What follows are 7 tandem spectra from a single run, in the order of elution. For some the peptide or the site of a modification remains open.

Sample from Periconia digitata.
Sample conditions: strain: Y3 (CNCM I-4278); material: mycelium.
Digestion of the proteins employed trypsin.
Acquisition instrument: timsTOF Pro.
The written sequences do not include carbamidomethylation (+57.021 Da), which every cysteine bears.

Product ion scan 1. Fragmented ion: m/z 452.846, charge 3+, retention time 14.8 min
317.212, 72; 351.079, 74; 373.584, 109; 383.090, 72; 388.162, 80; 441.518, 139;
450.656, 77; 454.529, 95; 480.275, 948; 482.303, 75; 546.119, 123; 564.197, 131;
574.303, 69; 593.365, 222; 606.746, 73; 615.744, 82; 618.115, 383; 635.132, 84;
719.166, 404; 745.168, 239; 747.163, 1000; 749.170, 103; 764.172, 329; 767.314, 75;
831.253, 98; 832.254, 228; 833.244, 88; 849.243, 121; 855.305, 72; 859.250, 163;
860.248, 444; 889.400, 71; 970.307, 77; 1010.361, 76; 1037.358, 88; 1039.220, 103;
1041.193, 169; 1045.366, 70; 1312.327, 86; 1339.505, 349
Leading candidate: EAEHDEIYGIK and an iron(III) ion in place of three protons (+52.911 Da), position not fixed by the fragments 0.40
Observed mass: 1355.516 Da
Annotation:
317.212, 72 (y3); 351.079, 74 (?); 373.584, 109 (b6-H2O++); 383.090, 72 (?); 388.162, 80 (?); 441.518, 139 (?);
450.656, 77 (?); 454.529, 95 (?); 480.275, 948 (y4); 482.303, 75 (?); 546.119, 123 (?); 564.197, 131 (?);
574.303, 69 (?); 593.365, 222 (y5); 606.746, 73 (?); 615.744, 82 (?); 618.115, 383 (?); 635.132, 84 (b5);
719.166, 404 (?); 745.168, 239 (?); 747.163, 1000 (?); 749.170, 103 (?); 764.172, 329 (b6); 767.314, 75 (?);
831.253, 98 (?); 832.254, 228 (?); 833.244, 88 (?); 849.243, 121 (?); 855.305, 72 (?); 859.250, 163 (b7-H2O);
860.248, 444 (?); 889.400, 71 (?); 970.307, 77 (?); 1010.361, 76 (y8-NH3); 1037.358, 88 (?); 1039.220, 103 (?);
1041.193, 169 (?); 1045.366, 70 (?); 1312.327, 86 (?); 1339.505, 349 (?)

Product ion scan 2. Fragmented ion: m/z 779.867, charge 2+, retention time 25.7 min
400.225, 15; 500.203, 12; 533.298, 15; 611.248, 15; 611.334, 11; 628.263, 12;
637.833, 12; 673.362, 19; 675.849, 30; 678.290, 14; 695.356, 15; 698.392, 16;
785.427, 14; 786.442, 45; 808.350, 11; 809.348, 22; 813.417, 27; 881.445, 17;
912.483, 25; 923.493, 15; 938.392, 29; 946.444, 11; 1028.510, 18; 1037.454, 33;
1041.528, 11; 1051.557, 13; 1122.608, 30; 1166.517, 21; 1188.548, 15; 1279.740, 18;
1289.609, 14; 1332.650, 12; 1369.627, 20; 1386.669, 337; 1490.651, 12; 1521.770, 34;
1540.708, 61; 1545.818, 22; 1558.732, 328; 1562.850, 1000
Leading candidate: ATPTCFGQYTGLSR 0.85
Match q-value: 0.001
From protein: Histidine biosynthesis trifunctional protein (PDIGIT_LOCUS12493, A0A9W4XYA3)
Taxon: Periconia digitata
Observed mass: 1557.719 Da
Order taken from the database: A1-T2, G7-Y9, T10-R14
Annotation:
400.225, 15 (?); 500.203, 12 (?); 533.298, 15 (y5); 611.248, 15 (?); 611.334, 11 (?); 628.263, 12 (?);
637.833, 12 (?); 673.362, 19 (?); 675.849, 30 (?); 678.290, 14 (b6); 695.356, 15 (?); 698.392, 16 (?);
785.427, 14 (?); 786.442, 45 (?); 808.350, 11 (?); 809.348, 22 (?); 813.417, 27 (?); 881.445, 17 (y8);
912.483, 25 (?); 923.493, 15 (?); 938.392, 29 (?); 946.444, 11 (?); 1028.510, 18 (y9); 1037.454, 33 (?);
1041.528, 11 (?); 1051.557, 13 (?); 1122.608, 30 (?); 1166.517, 21 (?); 1188.548, 15 (y10); 1279.740, 18 (?);
1289.609, 14 (y11); 1332.650, 12 (?); 1369.627, 20 (y12-NH3); 1386.669, 337 (y12); 1490.651, 12 (?); 1521.770, 34 (?);
1540.708, 61 (?); 1545.818, 22 (?); 1558.732, 328 (precursor); 1562.850, 1000 (?)

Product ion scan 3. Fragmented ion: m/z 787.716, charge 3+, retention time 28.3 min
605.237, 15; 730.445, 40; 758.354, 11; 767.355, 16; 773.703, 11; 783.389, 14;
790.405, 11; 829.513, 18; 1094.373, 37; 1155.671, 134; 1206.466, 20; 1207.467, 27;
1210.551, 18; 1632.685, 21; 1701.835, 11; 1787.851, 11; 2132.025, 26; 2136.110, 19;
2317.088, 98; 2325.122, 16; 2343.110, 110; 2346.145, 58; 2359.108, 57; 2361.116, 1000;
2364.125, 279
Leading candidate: TQAEAVHTSDIPTQVSLQAAIK plus an iron(III) ion in place of three protons (+52.911 Da), site not determined 0.40
Observed mass: 2360.126 Da
Annotation:
605.237, 15 (?); 730.445, 40 (y7); 758.354, 11 (?); 767.355, 16 (?); 773.703, 11 (?); 783.389, 14 (?);
790.405, 11 (?); 829.513, 18 (y8); 1094.373, 37 (?); 1155.671, 134 (y11); 1206.466, 20 (b11); 1207.467, 27 (b11 13C);
1210.551, 18 (?); 1632.685, 21 (?); 1701.835, 11 (?); 1787.851, 11 (?); 2132.025, 26 (y20); 2136.110, 19 (?);
2317.088, 98 (?); 2325.122, 16 (?); 2343.110, 110 (?); 2346.145, 58 (?); 2359.108, 57 (?); 2361.116, 1000 (precursor);
2364.125, 279 (?)

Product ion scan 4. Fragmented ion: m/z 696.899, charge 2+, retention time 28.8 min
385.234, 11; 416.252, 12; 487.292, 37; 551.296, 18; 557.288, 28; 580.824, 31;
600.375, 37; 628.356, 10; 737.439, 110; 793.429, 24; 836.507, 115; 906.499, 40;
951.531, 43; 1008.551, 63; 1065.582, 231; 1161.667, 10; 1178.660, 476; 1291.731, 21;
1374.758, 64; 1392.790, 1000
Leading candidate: TILGGDVHLAAIGR 0.99
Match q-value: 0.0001
From protein: PhoD-like phosphatase domain-containing protein (PDIGIT_LOCUS5597, A0A9W4XTS9)
Taxon: Periconia digitata
Observed mass: 1391.783 Da
Order taken from the database: A11-I12, G13-R14
Annotation:
385.234, 11 (?); 416.252, 12 (y4); 487.292, 37 (y5); 551.296, 18 (?); 557.288, 28 (b6); 580.824, 31 (y12-H2O++);
600.375, 37 (y6); 628.356, 10 (?); 737.439, 110 (y7); 793.429, 24 (b8); 836.507, 115 (y8); 906.499, 40 (b9);
951.531, 43 (y9); 1008.551, 63 (y10); 1065.582, 231 (y11); 1161.667, 10 (b12); 1178.660, 476 (y12); 1291.731, 21 (y13);
1374.758, 64 (?); 1392.790, 1000 (precursor)

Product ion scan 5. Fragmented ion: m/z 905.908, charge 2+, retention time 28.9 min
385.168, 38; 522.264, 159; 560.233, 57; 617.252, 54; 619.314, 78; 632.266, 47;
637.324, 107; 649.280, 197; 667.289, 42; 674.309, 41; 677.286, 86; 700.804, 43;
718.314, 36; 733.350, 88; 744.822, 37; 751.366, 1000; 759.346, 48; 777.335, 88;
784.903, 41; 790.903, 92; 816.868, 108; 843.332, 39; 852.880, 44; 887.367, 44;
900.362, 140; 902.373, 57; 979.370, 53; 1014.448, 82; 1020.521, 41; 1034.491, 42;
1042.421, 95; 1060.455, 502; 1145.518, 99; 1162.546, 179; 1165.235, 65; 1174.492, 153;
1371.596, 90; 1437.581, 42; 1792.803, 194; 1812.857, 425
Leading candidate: QTPNPVNPGEQPEFDAA 0.90
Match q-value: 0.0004
From protein: Mitochondrial import inner membrane translocase subunit TIM50 (PDIGIT_LOCUS7857, A0A9W4XK09)
Taxon: Periconia digitata
Observed mass: 1809.801 Da
Order taken from the database: Q1-V6, P8-E10, P12-A17
Annotation:
385.168, 38 (?); 522.264, 159 (int(PNPVN)); 560.233, 57 (int(PEFDA)); 617.252, 54 (?); 619.314, 78 (b6-H2O); 632.266, 47 (?);
637.324, 107 (b6); 649.280, 197 (y6); 667.289, 42 (?); 674.309, 41 (?); 677.286, 86 (?); 700.804, 43 (?);
718.314, 36 (?); 733.350, 88 (b7-H2O); 744.822, 37 (?); 751.366, 1000 (b7); 759.346, 48 (?); 777.335, 88 (y7);
784.903, 41 (?); 790.903, 92 (?); 816.868, 108 (?); 843.332, 39 (?); 852.880, 44 (?); 887.367, 44 (?);
900.362, 140 (?); 902.373, 57 (?); 979.370, 53 (?); 1014.448, 82 (?); 1020.521, 41 (?); 1034.491, 42 (b10);
1042.421, 95 (y10-H2O); 1060.455, 502 (y10); 1145.518, 99 (b11-NH3); 1162.546, 179 (b11); 1165.235, 65 (?); 1174.492, 153 (y11);
1371.596, 90 (b13-NH3); 1437.581, 42 (?); 1792.803, 194 (?); 1812.857, 425 (?)

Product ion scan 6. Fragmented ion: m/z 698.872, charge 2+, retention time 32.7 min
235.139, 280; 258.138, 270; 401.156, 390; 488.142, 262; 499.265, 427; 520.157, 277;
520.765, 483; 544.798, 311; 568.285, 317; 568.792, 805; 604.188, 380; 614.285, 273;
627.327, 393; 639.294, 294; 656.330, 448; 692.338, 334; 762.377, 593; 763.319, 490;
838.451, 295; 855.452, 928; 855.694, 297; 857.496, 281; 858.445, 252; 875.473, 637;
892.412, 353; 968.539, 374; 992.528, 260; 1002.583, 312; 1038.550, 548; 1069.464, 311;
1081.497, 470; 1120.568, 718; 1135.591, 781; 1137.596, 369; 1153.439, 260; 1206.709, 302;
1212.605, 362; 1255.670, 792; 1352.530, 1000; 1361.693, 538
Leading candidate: ALEDLNLENLPR 0.60
Observed mass: 1395.729 Da
Annotation:
235.139, 280 (?); 258.138, 270 (?); 401.156, 390 (?); 488.142, 262 (?); 499.265, 427 (?); 520.157, 277 (?);
520.765, 483 (?); 544.798, 311 (?); 568.285, 317 (?); 568.792, 805 (?); 604.188, 380 (?); 614.285, 273 (?);
627.327, 393 (?); 639.294, 294 (b6-NH3); 656.330, 448 (b6); 692.338, 334 (?); 762.377, 593 (?); 763.319, 490 (?);
838.451, 295 (y7-NH3); 855.452, 928 (y7); 855.694, 297 (?); 857.496, 281 (?); 858.445, 252 (?); 875.473, 637 (?);
892.412, 353 (?); 968.539, 374 (y8); 992.528, 260 (?); 1002.583, 312 (?); 1038.550, 548 (?); 1069.464, 311 (?);
1081.497, 470 (?); 1120.568, 718 (?); 1135.591, 781 (?); 1137.596, 369 (?); 1153.439, 260 (?); 1206.709, 302 (?);
1212.605, 362 (y10); 1255.670, 792 (?); 1352.530, 1000 (?); 1361.693, 538 (?)

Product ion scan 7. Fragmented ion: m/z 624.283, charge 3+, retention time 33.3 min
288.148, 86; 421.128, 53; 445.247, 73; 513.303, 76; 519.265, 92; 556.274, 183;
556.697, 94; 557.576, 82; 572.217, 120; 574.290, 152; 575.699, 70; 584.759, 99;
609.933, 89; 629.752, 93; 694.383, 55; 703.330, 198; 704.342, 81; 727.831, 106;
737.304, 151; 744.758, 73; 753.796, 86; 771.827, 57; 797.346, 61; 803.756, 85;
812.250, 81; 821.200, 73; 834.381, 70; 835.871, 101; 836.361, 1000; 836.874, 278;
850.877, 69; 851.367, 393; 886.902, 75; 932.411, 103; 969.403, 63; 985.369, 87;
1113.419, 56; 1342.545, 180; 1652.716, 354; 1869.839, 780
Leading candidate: TVSIQSISADIEENGVR plus an iron(III) ion in place of three protons (+52.911 Da), site not determined 0.40
Observed mass: 1869.827 Da
Annotation:
288.148, 86 (b3); 421.128, 53 (?); 445.247, 73 (y4); 513.303, 76 (?); 519.265, 92 (?); 556.274, 183 (y5-H2O);
556.697, 94 (?); 557.576, 82 (y15+++); 572.217, 120 (?); 574.290, 152 (y5); 575.699, 70 (?); 584.759, 99 (?);
609.933, 89 (?); 629.752, 93 (?); 694.383, 55 (?); 703.330, 198 (y6); 704.342, 81 (?); 727.831, 106 (?);
737.304, 151 (?); 744.758, 73 (?); 753.796, 86 (?); 771.827, 57 (?); 797.346, 61 (?); 803.756, 85 (?);
812.250, 81 (?); 821.200, 73 (?); 834.381, 70 (?); 835.871, 101 (y15++); 836.361, 1000 (?); 836.874, 278 (?);
850.877, 69 (?); 851.367, 393 (?); 886.902, 75 (?); 932.411, 103 (?); 969.403, 63 (?); 985.369, 87 (?);
1113.419, 56 (?); 1342.545, 180 (y12); 1652.716, 354 (y15-H2O); 1869.839, 780 (?)